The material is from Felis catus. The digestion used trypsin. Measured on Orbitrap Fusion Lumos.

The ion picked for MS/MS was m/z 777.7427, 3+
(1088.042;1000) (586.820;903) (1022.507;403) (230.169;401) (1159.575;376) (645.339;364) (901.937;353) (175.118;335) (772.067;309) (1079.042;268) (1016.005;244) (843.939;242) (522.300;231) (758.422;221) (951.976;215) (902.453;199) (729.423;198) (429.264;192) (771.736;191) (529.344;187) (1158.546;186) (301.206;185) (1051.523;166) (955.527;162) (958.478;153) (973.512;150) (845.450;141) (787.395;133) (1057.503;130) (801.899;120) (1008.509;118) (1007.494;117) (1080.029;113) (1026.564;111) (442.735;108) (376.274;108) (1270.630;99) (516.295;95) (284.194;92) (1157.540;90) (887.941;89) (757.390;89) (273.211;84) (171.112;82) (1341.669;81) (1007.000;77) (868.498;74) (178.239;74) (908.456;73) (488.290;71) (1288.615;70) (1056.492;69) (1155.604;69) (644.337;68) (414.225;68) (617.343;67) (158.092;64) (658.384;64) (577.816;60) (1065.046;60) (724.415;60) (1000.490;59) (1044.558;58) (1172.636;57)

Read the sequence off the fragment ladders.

The precursor sits at m/z 777.7427 with charge 3+, so the neutral mass is 2330.206 Da.

From the C-terminus, the y series, with water plus one proton (19.018) as its origin:
y1 175.118: +156.100 = R
y? 529.344: +354.226 = an open gap
y? 658.384: +129.040 = E
y? 729.423: +71.039 = A
y? 1172.636: +443.213 = an open gap
From the final y ion to the whole peptide (MH+): 1158.58 = an open gap

With a proton (1.007) as the starting point, the b ladder from the N-terminus reads:
b1 301.206: +300.199 = A with the terminal +229.16
b2 429.264: +128.058 = Q
b3 516.295: +87.031 = S
b4 645.339: +129.044 = E
b5 758.422: +113.083 = L/I
b6 845.450: +87.028 = S
b? 973.512: +128.062 = a mass that would fit Q, or A + G
b? 1044.558: +71.046 = A
b? 1159.575: +115.017 = D
b? 1288.615: +129.040 = E

Joining the ladders at b 1288.615 and y 729.423: 314.18 = an open gap

Result: (tmt)-AQSELS<gap 128.062>ADE<gap 314.18>AE<gap 354.226>R, incomplete where a mass is shown. Mass does not tell L from I, so L stands for either.

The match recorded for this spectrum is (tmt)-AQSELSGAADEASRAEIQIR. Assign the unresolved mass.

128.062: GA, 128.059 by calculation
314.18: ASR, 314.170 by calculation
354.226: IQI, 354.227 by calculation
Whole peptide: calculated 2330.203 Da, measured 2330.206.

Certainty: confident
Annotation: y1-17 158.092, y1 175.118, intact tag 230.169, a1 273.211, b1 301.206, b2 429.264, b3 516.295, y9^2+ 522.300, y4 529.344, y10-18^2+ 577.816, y10^2+ 586.820, a4 617.343, y11^2+ 644.337, b4 645.339, y5 658.384, y6 729.423, b5 758.422, prec-18^3+ 771.736, prec-17^3+ 772.067, y15^2+ 787.395, b14^2+ 801.899, y16^2+ 843.939, b6 845.450, y7-17 868.498, b16^2+ 901.937, y17^2+ 908.456, y18^2+ 951.976, y8-17 955.527, b17^2+ 958.478, b8 973.512, y19-18^2+ 1007.000, y19-17^2+ 1007.494, y19^2+ 1016.005, b18^2+ 1022.507, y9-17 1026.564, b9 1044.558, b19^2+ 1079.042, y10-17 1155.604, b10 1159.575, y10 1172.636, b11 1288.615